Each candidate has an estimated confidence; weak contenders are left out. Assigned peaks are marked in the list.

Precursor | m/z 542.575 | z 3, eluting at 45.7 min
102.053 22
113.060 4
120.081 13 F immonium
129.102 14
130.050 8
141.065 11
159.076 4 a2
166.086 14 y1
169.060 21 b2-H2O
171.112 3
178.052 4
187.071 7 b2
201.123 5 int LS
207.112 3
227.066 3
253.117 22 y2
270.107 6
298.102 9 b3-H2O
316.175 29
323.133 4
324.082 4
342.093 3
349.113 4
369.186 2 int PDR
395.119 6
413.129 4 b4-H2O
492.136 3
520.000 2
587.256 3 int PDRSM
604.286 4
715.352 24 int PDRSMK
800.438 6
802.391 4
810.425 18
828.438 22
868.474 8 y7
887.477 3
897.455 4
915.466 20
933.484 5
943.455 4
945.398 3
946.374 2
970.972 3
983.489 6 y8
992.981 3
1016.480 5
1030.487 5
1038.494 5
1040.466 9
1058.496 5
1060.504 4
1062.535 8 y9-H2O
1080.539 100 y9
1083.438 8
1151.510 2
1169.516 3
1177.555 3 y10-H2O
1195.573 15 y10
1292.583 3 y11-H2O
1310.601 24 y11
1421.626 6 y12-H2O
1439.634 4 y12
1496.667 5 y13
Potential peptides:
* EGEDDPDRSMKLSF, 99%
Molecular formula: C67H104N18O27S
Monoisotopic mass: 1624.7039 Da
Share of listed intensity explained: 53%
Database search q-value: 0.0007
From protein: Chromogranin-A (Chga, P26339)
Protein positions: 375-388
Species: Mus musculus
Precursor neutral mass: 1624.703 Da
Order not fixed by the main ion series: R8-L12

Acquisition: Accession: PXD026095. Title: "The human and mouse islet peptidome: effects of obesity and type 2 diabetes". Species listed for the study: Homo sapiens and Mus musculus. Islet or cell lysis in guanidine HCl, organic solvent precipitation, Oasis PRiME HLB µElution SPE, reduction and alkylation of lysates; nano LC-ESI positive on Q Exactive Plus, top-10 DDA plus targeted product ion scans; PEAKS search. Enzyme field: none; sample not digested.